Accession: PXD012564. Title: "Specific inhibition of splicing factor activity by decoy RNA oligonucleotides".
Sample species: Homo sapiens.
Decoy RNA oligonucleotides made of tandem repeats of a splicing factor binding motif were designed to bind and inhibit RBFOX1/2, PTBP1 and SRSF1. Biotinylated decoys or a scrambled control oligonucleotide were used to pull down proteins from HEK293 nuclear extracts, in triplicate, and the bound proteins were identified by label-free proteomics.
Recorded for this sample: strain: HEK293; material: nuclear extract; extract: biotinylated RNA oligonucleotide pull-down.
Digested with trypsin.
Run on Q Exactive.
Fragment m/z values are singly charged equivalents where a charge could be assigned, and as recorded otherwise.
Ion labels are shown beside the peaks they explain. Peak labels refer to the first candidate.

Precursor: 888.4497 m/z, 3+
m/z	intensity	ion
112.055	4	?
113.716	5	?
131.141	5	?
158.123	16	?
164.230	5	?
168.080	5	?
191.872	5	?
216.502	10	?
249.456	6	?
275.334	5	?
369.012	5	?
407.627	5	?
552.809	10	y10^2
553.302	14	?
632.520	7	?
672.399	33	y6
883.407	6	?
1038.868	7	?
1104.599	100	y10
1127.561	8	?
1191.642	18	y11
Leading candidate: GNSSSPAPAASITSMLSPSFTPTSVIR
Confidence: 0.60